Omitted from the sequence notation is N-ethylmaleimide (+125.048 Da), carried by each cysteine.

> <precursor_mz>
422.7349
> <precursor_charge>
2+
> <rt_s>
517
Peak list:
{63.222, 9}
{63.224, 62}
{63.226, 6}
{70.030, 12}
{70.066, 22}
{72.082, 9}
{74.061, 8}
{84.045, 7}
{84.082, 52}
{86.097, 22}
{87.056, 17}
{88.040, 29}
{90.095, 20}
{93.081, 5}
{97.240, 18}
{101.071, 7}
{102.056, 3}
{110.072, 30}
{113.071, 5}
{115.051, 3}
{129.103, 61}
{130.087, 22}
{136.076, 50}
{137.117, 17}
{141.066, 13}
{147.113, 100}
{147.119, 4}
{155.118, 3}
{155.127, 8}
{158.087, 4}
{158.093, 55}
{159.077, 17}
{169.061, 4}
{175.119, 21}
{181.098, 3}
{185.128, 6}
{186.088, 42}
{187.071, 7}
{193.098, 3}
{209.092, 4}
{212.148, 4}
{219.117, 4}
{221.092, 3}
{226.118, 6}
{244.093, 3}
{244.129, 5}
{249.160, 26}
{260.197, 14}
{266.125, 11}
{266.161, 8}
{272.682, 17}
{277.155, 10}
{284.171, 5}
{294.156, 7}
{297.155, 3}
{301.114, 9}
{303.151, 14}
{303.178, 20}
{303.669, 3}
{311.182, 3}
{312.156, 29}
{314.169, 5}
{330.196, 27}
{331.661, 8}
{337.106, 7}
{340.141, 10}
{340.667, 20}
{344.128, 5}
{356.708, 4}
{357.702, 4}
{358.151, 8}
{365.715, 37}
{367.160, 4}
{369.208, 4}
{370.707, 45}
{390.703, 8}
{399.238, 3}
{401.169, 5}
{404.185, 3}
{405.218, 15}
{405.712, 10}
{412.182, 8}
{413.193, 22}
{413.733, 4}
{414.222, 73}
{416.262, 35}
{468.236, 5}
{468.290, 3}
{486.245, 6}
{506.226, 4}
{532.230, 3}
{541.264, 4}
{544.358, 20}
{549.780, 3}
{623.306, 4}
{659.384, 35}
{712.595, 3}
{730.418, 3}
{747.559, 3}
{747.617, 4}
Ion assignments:
175.119  y1 +R
303.178  y2 +Q
416.262  y3 +L
544.358  y4 +K
272.682  y4²⁺
659.384  y5 +D
330.196  y5²⁺
730.418  y6 +A
365.715  y6²⁺
186.088  b2 +NA
301.114  b3 +D
399.238  y3-NH3
356.708  y6-H2O²⁺
169.061  b2-NH3
412.182  b4-NH3
87.056  a1
158.093  a2
413.733  precursor-H2O²⁺
414.222  precursor-NH3²⁺
84.045  immonium Q-NH3
84.082  immonium K-NH3
86.097  immonium L/I
88.040  immonium D
101.071  immonium Q
Proposed peptides:
- NADKLQR - 99%
Monoisotopic mass: 843.4563 Da
Explained intensity: 37%
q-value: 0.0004
Taxon: Drosophila melanogaster
Measured neutral mass: 843.455 Da
Residues whose order the peaks leave open: none

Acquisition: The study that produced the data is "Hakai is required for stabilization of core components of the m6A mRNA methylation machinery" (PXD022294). The biological source of the sample is Drosophila melanogaster. Sample conditions: strain: S2R+; material: cells; silac mix: Hakai knockdown (heavy) vs lacZ control knockdown (light), forward. Digestion protease: trypsin. Measured on Q Exactive Plus (HCD).